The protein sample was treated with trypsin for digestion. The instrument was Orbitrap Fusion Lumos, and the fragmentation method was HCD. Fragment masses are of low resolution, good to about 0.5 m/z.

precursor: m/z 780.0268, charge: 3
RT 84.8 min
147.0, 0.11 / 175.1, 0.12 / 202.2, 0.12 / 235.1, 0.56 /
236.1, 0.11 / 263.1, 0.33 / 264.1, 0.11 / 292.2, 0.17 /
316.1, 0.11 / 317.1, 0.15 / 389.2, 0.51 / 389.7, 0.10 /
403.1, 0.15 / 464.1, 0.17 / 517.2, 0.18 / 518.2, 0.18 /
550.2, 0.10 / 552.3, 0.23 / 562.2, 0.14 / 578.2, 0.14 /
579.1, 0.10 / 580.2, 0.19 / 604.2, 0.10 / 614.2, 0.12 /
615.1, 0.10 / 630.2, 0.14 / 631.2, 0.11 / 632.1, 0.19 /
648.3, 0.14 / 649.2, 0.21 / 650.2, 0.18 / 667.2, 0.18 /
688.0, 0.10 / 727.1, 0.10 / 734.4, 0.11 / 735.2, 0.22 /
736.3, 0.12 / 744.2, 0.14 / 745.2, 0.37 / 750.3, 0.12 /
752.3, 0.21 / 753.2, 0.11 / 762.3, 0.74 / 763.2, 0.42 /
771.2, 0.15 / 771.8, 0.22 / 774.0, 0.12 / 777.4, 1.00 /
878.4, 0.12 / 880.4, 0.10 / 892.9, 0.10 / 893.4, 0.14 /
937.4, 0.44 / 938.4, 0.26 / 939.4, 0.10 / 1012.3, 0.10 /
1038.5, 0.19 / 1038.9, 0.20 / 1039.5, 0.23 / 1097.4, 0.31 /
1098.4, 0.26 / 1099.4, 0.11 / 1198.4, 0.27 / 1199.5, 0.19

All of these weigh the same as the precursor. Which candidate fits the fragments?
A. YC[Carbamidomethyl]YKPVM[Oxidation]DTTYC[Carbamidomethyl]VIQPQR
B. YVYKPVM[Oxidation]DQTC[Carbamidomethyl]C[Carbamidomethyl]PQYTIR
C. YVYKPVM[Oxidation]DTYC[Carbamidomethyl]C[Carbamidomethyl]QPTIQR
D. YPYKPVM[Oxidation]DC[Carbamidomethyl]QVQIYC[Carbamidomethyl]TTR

Chosen: B (YVYKPVM[Oxidation]DQTC[Carbamidomethyl]C[Carbamidomethyl]PQYTIR). The b and y ion matches total 2 for A, 12 for B, 8 for C and 6 for D.

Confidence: 0.99
Peak assignments:
  777.4 y6+
  235.1 a2+
  389.2 y3+
  937.4 y7+
  263.1 b2+
  1097.4 y8+
  1198.4 y9+
  1098.4 y8+ M+1
  938.4 y7+ M+1
  552.3 y4+
  1038.9 y16++
  1199.5 y9+ M+1
  893.4 y14++
  175.1 y1+
  774.0 parent-H2O+++
  750.3 b6+
  880.4 b7-NH3+